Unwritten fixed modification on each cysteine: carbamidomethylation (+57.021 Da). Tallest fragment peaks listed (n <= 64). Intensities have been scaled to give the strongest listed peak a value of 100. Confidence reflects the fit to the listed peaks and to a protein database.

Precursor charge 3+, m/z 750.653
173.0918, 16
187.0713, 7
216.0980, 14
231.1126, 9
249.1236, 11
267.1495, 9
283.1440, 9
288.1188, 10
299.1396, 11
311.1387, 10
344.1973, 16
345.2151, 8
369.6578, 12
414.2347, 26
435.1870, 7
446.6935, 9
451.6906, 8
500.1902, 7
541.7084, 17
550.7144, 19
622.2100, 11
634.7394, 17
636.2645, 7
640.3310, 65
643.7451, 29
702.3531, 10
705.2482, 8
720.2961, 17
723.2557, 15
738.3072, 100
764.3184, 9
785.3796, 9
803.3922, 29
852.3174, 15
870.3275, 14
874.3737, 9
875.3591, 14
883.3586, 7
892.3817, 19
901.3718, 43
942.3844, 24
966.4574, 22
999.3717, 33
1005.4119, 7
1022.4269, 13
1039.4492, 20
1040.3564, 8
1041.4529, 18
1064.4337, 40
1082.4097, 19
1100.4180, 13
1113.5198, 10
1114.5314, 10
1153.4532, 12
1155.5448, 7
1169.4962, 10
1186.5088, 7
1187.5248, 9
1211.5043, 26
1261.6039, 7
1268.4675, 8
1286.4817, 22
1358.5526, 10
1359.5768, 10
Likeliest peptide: ATFDSNQQFFYYPES[+79.9663]PTK
Confidence: very likely, 95%
Other possibilities: none close
Mods: phosphorylation on S15
Molecular formula: C101H137N22O35P
Share of listed intensity explained: 57%
Cleavages seen: 10 of 17
Annotation:
345.2151,y3 +PTK
738.3072,y6 +PES[+79.9663]
369.6578,y6^2+
901.3718,y7 +Y
1064.4337,y8 +Y
1211.5043,y9 +F
173.0918,b2 +AT
435.1870,b4 +FD
636.2645,b6 +SN
764.3184,b7 +Q
892.3817,b8 +Q
1039.4492,b9 +F
1186.5088,b10 +F
414.2347,y4-H3PO4
640.3310,y6-H3PO4
720.2961,y6-H2O
803.3922,y7-H3PO4
883.3586,y7-H2O
966.4574,y8-H3PO4
1113.5198,y9-H3PO4
874.3737,b8-H2O
875.3591,b8-NH3
1022.4269,b9-NH3
1169.4962,b10-NH3
231.1126,internal-TF-H2O
249.1236,internal-TF
283.1440,internal-FY-CO
311.1387,internal-FY
1114.5314,y9-H3PO4 iso1
1187.5248,b10 iso1

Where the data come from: Organisms in this study: Saccharomyces cerevisiae and Homo sapiens. Experimental condition: extract: phosphopeptides (Fe(III)-IMAC enrichment). These spectra were measured on Orbitrap Fusion Lumos.